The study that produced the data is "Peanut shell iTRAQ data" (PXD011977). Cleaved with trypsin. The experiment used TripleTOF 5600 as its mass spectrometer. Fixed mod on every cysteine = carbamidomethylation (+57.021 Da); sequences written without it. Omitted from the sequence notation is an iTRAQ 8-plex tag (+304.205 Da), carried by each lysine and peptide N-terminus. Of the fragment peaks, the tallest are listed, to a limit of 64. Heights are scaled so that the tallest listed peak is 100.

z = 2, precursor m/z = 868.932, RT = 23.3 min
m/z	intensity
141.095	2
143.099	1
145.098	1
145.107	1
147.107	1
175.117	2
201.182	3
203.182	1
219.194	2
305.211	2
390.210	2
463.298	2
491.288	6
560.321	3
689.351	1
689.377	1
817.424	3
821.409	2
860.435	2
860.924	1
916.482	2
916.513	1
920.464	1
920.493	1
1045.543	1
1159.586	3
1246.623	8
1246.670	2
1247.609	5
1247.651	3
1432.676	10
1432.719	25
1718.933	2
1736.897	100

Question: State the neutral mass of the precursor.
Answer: Neutral mass = 2 × (m/z − 1.00728) = 1735.849 Da.

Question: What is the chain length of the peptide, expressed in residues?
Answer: 12 residues in total.

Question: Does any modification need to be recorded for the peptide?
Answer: No, there is none to report.

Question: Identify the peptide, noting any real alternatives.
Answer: WSNEVQEAVQSR (99%)

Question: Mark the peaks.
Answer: y1 at 175.117, tag ion at 305.211, y3 at 390.210, a1 at 463.298, b1 at 491.288, y5 at 560.321, y6 at 689.351, y7 at 817.424, b4 at 821.409, p-NH3++ at 860.435, y8 at 916.482, b5 at 920.464, y9 at 1045.543, y10 at 1159.586, y11 at 1246.623, p at 1736.897

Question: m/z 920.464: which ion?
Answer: m/z 920.464 is assigned as b5, that is, the first 5 residues (WSNEV), charge 1+.

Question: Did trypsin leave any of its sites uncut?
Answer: Zero.

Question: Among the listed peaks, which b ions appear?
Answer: b1, b4 and b5.